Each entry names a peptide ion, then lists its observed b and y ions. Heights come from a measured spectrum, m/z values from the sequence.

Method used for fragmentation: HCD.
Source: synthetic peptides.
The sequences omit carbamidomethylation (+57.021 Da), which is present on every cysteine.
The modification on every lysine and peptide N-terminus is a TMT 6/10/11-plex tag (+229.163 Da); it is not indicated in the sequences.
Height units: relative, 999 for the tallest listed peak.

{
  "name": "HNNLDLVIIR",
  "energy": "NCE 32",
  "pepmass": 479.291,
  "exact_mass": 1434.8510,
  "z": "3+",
  "peaks": {"175.119": [170, "y1"],"184.118": [20, "b1++"],"241.140": [260, "b2++"],"288.203": [100, "y2"],"298.161": [999, "b3++"],"354.703": [110, "b4++"],"367.229": [230, "b1"],"401.287": [430, "y3"],"412.217": [500, "b5++"],"468.759": [50, "b6++"],"481.272": [120, "b2"],"500.355": [450, "y4"],"595.315": [250, "b3"],"613.440": [460, "y5"],"708.399": [30, "b4"],"728.466": [689, "y6"],"823.426": [170, "b5"],"841.551": [100, "y7"],"936.510": [30, "b6"],"955.594": [20, "y8"]}
}

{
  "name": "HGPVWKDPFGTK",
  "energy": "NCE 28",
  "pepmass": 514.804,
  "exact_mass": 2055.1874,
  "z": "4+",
  "peaks": {"212.629": [20, "b2++"],"239.165": [20, "y2++"],"261.155": [60, "b3++"],"310.690": [160, "b4++"],"367.229": [40, "b1"],"376.276": [110, "y1"],"388.574": [170, "b6+++"],"389.737": [240, "y5++"],"403.729": [60, "b5++"],"424.251": [110, "b2"],"426.917": [999, "b7+++"],"447.250": [20, "y6++"],"459.268": [190, "b8+++"],"477.323": [80, "y2"],"479.615": [20, "y8+++"],"508.291": [80, "b9+++"],"527.298": [30, "b10+++"],"534.345": [390, "y3"],"544.989": [10, "y10+++"],"563.996": [10, "y11+++"],"582.358": [100, "b6++"],"620.372": [70, "b4"],"625.879": [90, "y7++"],"639.872": [380, "b7++"],"681.413": [80, "y4"],"688.398": [10, "b8++"],"718.919": [90, "y8++"],"761.932": [20, "b9++"],"768.453": [20, "y9++"],"778.466": [100, "y5"],"790.443": [10, "b10++"],"893.493": [20, "y6"]}
}

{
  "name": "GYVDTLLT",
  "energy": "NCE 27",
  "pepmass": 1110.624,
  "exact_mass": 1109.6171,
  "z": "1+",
  "peaks": {"287.192": [30, "b1"],"450.255": [140, "b2"],"549.323": [230, "b3"],"664.350": [759, "b4"],"765.398": [440, "b5"],"878.482": [929, "b6"],"991.566": [999, "b7"]}
}

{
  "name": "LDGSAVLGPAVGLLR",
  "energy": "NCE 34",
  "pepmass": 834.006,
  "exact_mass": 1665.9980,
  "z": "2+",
  "peaks": {"175.119": [380, "y1"],"288.203": [50, "y2"],"343.254": [470, "b1"],"401.287": [20, "y3"],"458.281": [999, "b2"],"515.303": [130, "b3"],"557.377": [40, "y5"],"602.335": [220, "b4"],"673.372": [460, "b5"],"725.467": [170, "y7"],"772.440": [619, "b6"],"782.488": [490, "y8"],"885.524": [480, "b7"],"895.572": [370, "y9"],"942.546": [310, "b8"],"994.641": [160, "y10"],"1065.678": [180, "y11"],"1110.636": [120, "b10"],"1152.710": [80, "y12"],"1209.731": [859, "y13"],"1266.725": [90, "b12"],"1324.758": [370, "y14"],"1379.810": [60, "b13"],"1492.894": [80, "b14"]}
}

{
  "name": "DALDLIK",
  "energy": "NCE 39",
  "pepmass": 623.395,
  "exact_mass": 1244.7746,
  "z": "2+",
  "peaks": {"345.197": [999, "b1"],"376.276": [340, "y1"],"416.234": [100, "b2"],"489.360": [130, "y2"],"529.318": [70, "b3"],"602.444": [280, "y3"],"644.345": [310, "b4"],"717.471": [80, "y4"],"757.429": [130, "b5"],"830.555": [60, "y5"],"870.513": [90, "b6"],"901.592": [380, "y6"]}
}

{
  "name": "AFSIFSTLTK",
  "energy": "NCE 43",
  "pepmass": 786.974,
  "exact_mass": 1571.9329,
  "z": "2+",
  "peaks": {"301.207": [919, "b1"],"376.276": [490, "y1"],"448.276": [529, "b2"],"477.323": [420, "y2"],"535.308": [999, "b3"],"590.407": [200, "y3"],"648.392": [410, "b4"],"691.455": [140, "y4"],"778.487": [210, "y5"],"795.460": [240, "b5"],"882.492": [150, "b6"],"925.556": [190, "y6"],"983.540": [70, "b7"],"1038.640": [50, "y7"],"1096.624": [40, "b8"],"1125.672": [50, "y8"],"1197.672": [10, "b9"],"1272.740": [40, "y9"]}
}

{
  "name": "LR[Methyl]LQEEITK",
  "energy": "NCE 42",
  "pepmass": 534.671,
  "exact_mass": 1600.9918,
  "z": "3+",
  "peaks": {"239.165": [20, "y2++"],"257.189": [90, "b2++"],"343.254": [150, "b1"],"376.276": [460, "y1"],"377.760": [50, "b4++"],"442.282": [160, "b5++"],"477.323": [999, "y2"],"506.803": [519, "b6++"],"513.371": [30, "b2"],"563.345": [100, "b7++"],"590.407": [320, "y3"],"613.869": [60, "b8++"],"630.380": [30, "y8++"],"719.450": [170, "y4"],"754.514": [20, "b4"],"848.493": [110, "y5"],"883.556": [50, "b5"],"976.551": [20, "y6"],"1012.599": [220, "b6"],"1089.635": [40, "y7"],"1125.683": [40, "b7"],"1226.731": [30, "b8"]}
}

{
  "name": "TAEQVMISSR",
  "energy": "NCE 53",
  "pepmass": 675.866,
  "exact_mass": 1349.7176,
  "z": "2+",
  "peaks": {"175.119": [619, "y1"],"262.151": [130, "y2"],"331.218": [440, "b1"],"349.183": [130, "y3"],"402.255": [470, "b2"],"462.267": [70, "y4"],"531.298": [929, "b3"],"593.308": [50, "y5"],"659.356": [999, "b4"],"692.376": [30, "y6"],"758.425": [180, "b5"],"820.435": [30, "y7"],"1176.613": [20, "b9"]}
}

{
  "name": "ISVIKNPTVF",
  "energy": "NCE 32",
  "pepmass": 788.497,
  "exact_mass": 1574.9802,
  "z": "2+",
  "peaks": {"265.155": [20, "y2"],"343.254": [220, "b1"],"430.286": [100, "b2"],"463.255": [60, "y4"],"500.352": [160, "b5++"],"529.355": [150, "b3"],"557.373": [509, "b6++"],"577.298": [20, "y5"],"605.900": [70, "b7++"],"642.439": [300, "b4"],"656.424": [939, "b8++"],"705.958": [999, "b9++"],"934.556": [140, "y6"],"999.697": [70, "b5"],"1047.640": [120, "y7"],"1113.740": [120, "b6"],"1146.708": [60, "y8"],"1233.740": [260, "y9"]}
}

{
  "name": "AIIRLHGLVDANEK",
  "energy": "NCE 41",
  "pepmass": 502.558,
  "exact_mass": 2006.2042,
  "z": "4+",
  "peaks": {"301.207": [50, "b1"],"311.878": [160, "b6+++"],"330.885": [110, "b7+++"],"342.242": [90, "b4++"],"368.580": [10, "b8+++"],"376.276": [699, "y1"],"398.784": [40, "b5++"],"401.603": [10, "b9+++"],"414.291": [40, "b2"],"439.945": [90, "b10+++"],"467.313": [170, "b6++"],"495.824": [999, "b7++"],"505.318": [330, "y2"],"527.375": [20, "b3"],"552.366": [589, "b8++"],"601.900": [150, "b9++"],"619.361": [110, "y3"],"659.414": [949, "b10++"],"690.398": [30, "y4"],"694.932": [100, "b11++"],"751.954": [80, "b12++"],"805.425": [20, "y5"]}
}

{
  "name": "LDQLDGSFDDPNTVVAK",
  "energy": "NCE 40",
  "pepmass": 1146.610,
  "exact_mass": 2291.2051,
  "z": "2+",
  "peaks": {"343.254": [250, "b1"],"376.276": [450, "y1"],"447.313": [529, "y2"],"458.281": [999, "b2"],"546.381": [360, "y3"],"586.340": [450, "b3"],"645.450": [100, "y4"],"699.424": [180, "b4"],"746.497": [80, "y5"],"814.451": [619, "b5"],"860.540": [30, "y6"],"871.472": [130, "b6"],"957.593": [380, "y7"],"1072.620": [40, "y8"],"1105.573": [40, "b8"],"1187.647": [10, "y9"],"1220.600": [170, "b9"],"1335.627": [360, "b10"],"1478.769": [20, "y12"],"1546.722": [20, "b12"]}
}

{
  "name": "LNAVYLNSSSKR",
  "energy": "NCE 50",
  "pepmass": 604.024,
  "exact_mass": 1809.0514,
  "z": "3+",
  "peaks": {"175.119": [609, "y1"],"343.254": [330, "b1"],"397.240": [20, "y5++"],"454.262": [30, "y6++"],"457.297": [819, "b2"],"528.334": [999, "b3"],"592.335": [20, "y8++"],"627.403": [519, "b4"],"706.441": [20, "y4"],"734.409": [40, "y11++"],"790.466": [140, "b5"],"793.473": [50, "y5"],"903.550": [20, "b6"],"907.516": [70, "y6"],"1020.600": [70, "y7"],"1183.663": [80, "y8"],"1282.732": [20, "y9"]}
}

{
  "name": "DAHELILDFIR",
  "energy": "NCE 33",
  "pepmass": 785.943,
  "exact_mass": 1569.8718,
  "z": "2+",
  "peaks": {"175.119": [430, "y1"],"288.203": [30, "y2"],"345.197": [430, "b1"],"398.214": [230, "b5++"],"416.234": [210, "b2"],"435.271": [999, "y3"],"454.756": [150, "b6++"],"511.298": [50, "b7++"],"550.298": [70, "y4"],"553.293": [170, "b3"],"568.811": [529, "b8++"],"642.345": [150, "b9++"],"663.382": [90, "y5"],"682.336": [300, "b4"],"698.887": [40, "b10++"],"776.466": [130, "y6"],"795.420": [230, "b5"],"889.551": [240, "y7"],"908.504": [230, "b6"],"1018.593": [210, "y8"],"1021.588": [80, "b7"],"1136.615": [519, "b8"],"1155.652": [210, "y9"],"1226.689": [270, "y10"],"1283.683": [80, "b9"]}
}